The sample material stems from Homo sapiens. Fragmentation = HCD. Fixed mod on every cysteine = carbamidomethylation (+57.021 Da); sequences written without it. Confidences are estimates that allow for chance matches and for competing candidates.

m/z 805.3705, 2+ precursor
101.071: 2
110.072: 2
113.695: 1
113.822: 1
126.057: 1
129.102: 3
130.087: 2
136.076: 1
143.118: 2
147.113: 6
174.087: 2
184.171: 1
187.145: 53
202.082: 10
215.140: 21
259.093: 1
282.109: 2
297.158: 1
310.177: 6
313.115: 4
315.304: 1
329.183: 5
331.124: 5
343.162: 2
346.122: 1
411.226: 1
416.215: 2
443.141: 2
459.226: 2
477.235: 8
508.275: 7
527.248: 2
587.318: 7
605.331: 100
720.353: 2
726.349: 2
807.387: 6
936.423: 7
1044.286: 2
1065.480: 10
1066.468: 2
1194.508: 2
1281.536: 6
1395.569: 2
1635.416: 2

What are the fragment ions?
129.102 (y_1-H2O+) | 130.087 (y_1-NH3+) | 136.076 (imm Y) | 147.113 (y_1+) | 174.087 (int. NS-CO) | 187.145 (a_2+) | 202.082 (int. NS) | 215.140 (b_2+) | 259.093 (int. EE) | 310.177 (y_2+) | 313.115 (int. NSE-H2O) | 329.183 (b_3+) | 331.124 (int. NSE) | 346.122 (int. SEE) | 411.226 (y_3+) | 416.215 (b_4+) | 459.226 (int. PPTY) | 508.275 (y_4+) | 527.248 (b_5-H2O+) | 587.318 (y_5-H2O+) | 605.331 (y_5+) | 720.353 (y_6+) | 807.387 (y_7+) | 936.423 (y_8+) | 1065.480 (y_9+) | 1194.508 (y_10+) | 1281.536 (y_11+) | 1395.569 (y_12+)

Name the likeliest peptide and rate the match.
TLNSEEESDPPTYK (0.99)

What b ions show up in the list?
b2, b3 and b4.

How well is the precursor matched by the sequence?
Against the calculated m/z of 805.3650, the error is +6.8 ppm.

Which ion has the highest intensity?
mz=605.331; ion=y_5+; description=the last 5 residues (PPTYK), charge 1+

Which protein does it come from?
Vigilin (HDLBP, Q00341), residues 28 to 41.